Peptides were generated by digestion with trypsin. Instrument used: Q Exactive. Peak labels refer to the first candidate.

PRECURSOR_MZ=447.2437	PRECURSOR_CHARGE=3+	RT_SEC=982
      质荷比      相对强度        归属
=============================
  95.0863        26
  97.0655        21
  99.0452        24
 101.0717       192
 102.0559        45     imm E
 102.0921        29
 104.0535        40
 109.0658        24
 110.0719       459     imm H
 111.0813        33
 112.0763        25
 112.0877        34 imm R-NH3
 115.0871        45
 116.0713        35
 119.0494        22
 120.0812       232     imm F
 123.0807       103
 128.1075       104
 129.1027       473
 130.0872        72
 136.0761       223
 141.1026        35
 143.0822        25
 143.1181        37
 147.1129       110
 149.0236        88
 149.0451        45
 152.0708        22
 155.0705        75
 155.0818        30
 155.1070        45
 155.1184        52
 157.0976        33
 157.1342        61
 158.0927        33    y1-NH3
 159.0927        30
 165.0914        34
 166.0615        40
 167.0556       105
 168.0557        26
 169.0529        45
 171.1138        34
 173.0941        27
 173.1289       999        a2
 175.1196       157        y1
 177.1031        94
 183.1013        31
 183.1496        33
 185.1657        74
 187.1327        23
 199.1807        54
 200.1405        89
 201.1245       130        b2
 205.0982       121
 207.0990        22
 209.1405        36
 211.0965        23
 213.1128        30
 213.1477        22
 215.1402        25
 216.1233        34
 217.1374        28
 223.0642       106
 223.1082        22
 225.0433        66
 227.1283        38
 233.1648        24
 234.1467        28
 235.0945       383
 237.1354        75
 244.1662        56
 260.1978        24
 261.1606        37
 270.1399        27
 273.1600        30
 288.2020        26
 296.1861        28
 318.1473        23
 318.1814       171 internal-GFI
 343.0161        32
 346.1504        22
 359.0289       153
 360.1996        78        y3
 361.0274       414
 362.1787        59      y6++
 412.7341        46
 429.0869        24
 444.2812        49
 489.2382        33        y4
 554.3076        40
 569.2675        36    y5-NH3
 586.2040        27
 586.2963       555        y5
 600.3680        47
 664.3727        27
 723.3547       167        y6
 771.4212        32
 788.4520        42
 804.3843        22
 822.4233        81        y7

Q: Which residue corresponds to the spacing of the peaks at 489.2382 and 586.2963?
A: Measured gap 97.0581 versus residue mass 97.0528: a match to proline (P).

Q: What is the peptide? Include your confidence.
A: TVGFIVHPEANR
Certainty: near certain, 99%
Other candidates: none found

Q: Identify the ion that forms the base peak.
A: The ion observed at m/z 173.1289 is a2. It represents the first 2 residues (TV), charge 1+, minus CO.